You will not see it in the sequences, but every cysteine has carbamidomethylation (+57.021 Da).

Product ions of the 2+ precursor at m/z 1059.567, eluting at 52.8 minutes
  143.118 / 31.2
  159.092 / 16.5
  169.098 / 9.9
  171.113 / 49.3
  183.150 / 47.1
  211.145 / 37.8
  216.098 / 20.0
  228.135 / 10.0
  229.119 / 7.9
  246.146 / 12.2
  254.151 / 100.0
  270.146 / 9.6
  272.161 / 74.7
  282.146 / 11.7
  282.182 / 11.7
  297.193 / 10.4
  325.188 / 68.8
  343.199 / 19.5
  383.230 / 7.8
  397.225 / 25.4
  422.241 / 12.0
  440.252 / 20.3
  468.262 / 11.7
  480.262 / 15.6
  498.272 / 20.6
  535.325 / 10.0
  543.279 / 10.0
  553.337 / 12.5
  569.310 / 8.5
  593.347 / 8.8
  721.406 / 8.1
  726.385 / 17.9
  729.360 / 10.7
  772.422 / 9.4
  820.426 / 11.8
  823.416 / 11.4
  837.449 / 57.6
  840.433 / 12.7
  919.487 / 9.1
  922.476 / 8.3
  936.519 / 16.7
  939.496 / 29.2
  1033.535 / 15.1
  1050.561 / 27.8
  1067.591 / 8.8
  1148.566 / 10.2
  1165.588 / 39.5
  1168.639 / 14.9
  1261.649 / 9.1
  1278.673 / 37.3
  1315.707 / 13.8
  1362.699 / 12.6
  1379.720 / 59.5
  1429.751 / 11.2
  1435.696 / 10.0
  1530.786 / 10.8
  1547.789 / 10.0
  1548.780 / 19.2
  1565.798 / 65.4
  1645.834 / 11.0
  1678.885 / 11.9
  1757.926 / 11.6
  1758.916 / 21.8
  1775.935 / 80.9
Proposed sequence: AVTAPIWTLDNVKTFNTNI 0.99
Modifications: none | Formula: C97H152N24O29 | Share of listed intensity explained: 84% | Bond coverage: 12 of 18 | Taxon: Faecalibacterium duncaniae | Neutral mass: 2117.119 Da
Fragment ions: 143.118: a2, 159.092: imm W, 169.098: int. AP, 171.113: b2, 183.150: int. PI-CO, 211.145: int. PI, 216.098: int. NT, 228.135: y2-H2O, 229.119: y2-NH3, 246.146: y2, 254.151: b3-H2O, 270.146: int. TAP, 272.161: b3, 282.182: int. API, 325.188: b4-H2O, 343.199: b4, 383.230: int. TAPI, 397.225: int. PIW, 422.241: b5-H2O, 440.252: b5, 468.262: int. APIW, 498.272: int. PIWT, 535.325: b6-H2O, 553.337: b6, 721.406: b7-H2O, 726.385: int. PIWTLD, 820.426: y7-NH3, 837.449: y7, 919.487: y8-NH3, 936.519: y8, 1033.535: y9-NH3, 1050.561: y9, 1148.566: y10-NH3, 1165.588: y10, 1261.649: y11-NH3, 1278.673: y11, 1362.699: y12-NH3, 1379.720: y12, 1547.789: y13-H2O, 1548.780: y13-NH3, 1565.798: y13, 1678.885: y14, 1757.926: y15-H2O, 1758.916: y15-NH3, 1775.935: y15

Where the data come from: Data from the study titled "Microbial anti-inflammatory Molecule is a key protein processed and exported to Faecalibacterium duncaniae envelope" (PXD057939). In terms of species, the sample is from Faecalibacterium duncaniae. Recorded for this sample: strain: A2-165; medium: BHIS-GAC (brain heart infusion, yeast extract, glucose, acetate, cysteine); material: culture supernatant; extract: Oasis HLB solid-phase extraction, 10 kDa filtrate (peptides); time: 25 h (late stationary phase). Note that the peptides were measured with no protease digestion. Fragmentation was carried out by HCD, with Orbitrap Fusion Lumos as the instrument.